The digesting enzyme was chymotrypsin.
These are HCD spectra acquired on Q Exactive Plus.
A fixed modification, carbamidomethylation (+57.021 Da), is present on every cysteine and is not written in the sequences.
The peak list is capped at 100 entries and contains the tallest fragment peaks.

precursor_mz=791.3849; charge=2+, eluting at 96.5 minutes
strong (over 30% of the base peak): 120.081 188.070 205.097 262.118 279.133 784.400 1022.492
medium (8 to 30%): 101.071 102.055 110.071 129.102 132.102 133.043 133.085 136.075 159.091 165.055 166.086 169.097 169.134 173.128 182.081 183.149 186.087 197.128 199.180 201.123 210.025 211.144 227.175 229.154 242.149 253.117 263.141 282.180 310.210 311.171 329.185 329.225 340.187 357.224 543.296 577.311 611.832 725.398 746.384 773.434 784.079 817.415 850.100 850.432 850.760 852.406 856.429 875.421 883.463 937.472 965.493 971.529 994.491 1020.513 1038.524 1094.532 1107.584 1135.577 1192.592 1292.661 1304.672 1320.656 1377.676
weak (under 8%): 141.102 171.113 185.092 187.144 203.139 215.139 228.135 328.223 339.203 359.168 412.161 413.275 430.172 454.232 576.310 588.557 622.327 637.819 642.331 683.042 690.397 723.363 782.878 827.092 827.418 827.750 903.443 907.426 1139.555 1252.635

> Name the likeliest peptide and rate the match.
RSIPYEEFLGQGW
How sure: near certain

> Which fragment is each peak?
mz,ion
101.071,imm Q
102.055,imm E
120.081,imm F
136.075,imm Y
159.091,imm W
205.097,y1
262.118,y2
357.224,b3
430.172,y4-NH3
746.384,b6
782.878,parent-NH3^2+
875.421,b7
994.491,a8
1022.492,b8
1107.584,a9
1135.577,b9
1192.592,b10
1292.661,a11
1320.656,b11
1377.676,b12

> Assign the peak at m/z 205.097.
Ion y1 is the peak at m/z 205.097: the last residue (W), charge 1+.

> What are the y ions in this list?
y1 and y2.